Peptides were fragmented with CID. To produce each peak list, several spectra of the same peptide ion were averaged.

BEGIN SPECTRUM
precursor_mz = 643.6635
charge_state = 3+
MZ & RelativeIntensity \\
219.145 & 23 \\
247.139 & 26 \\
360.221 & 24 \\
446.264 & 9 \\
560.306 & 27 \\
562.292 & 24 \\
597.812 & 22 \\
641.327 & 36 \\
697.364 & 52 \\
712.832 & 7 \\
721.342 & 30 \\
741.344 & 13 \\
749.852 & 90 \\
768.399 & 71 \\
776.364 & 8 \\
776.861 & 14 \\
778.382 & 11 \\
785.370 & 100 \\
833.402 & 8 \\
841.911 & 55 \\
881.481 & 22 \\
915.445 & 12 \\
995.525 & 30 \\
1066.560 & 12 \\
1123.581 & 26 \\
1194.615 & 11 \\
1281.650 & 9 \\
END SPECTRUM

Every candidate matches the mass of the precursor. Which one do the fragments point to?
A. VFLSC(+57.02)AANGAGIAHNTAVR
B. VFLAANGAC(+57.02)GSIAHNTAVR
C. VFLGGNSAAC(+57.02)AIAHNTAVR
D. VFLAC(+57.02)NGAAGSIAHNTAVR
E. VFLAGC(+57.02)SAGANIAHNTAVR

VFLAGC(+57.02)SAGANIAHNTAVR, candidate E.

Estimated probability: 99%
Matched peaks: a2 219.145, b2 247.139, b3 360.221, y4 446.264, y5 560.306, y11^2 562.292, y12^2 597.812, y13^2 641.327, y6 697.364, y14-NH3^2 712.832, y14^2 721.342, y15-NH3^2 741.344, y15^2 749.852, y7 768.399, y16-H2O^2 776.364, y16-NH3^2 776.861, y16^2 785.370, y17-NH3^2 833.402, y17^2 841.911, y8 881.481, y18^2 915.445, y9 995.525, y10 1066.560, y11 1123.581, y12 1194.615, y13 1281.650